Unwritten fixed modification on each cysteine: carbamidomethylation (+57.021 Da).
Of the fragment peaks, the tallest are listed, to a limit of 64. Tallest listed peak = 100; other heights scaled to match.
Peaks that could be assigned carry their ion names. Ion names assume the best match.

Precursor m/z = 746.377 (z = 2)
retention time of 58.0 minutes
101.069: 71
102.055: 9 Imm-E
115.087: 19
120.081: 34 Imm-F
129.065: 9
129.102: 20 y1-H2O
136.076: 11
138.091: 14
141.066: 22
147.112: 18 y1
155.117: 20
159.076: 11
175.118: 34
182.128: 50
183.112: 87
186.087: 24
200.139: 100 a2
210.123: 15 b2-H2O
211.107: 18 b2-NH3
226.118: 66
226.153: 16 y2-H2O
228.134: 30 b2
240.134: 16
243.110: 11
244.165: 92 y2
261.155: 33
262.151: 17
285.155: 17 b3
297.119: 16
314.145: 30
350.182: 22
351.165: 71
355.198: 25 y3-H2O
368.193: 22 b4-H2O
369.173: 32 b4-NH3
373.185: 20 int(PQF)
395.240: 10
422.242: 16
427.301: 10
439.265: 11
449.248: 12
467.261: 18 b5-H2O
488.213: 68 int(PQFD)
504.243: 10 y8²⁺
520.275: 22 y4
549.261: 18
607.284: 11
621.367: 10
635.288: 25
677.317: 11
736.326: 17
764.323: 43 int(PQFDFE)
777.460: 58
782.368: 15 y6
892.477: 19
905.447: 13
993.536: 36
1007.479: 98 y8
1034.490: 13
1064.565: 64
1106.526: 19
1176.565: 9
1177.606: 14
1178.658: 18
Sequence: QVGTVPQFDFEPK, secure, 99%
Elemental formula: C69H102N16O21; Monoisotopic mass: 1490.7405 Da; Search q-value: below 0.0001; From protein: Serine--tRNA ligase (serS, A0AA87TG11); Precursor neutral mass: 1490.739 Da; Residues whose order the peaks leave open: Q1-V2, T4-V5, P6-Q7, F8-D9, F10-E11

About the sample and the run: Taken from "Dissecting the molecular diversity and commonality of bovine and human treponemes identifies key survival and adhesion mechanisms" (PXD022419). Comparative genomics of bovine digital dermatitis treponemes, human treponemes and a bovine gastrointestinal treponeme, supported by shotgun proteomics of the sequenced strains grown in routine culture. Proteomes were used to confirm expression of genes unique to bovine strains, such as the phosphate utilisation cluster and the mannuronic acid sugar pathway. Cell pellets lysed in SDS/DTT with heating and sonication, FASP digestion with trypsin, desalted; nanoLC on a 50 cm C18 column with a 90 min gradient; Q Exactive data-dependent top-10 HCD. Proteolytic enzyme: trypsin. Analysis was carried out on Q Exactive.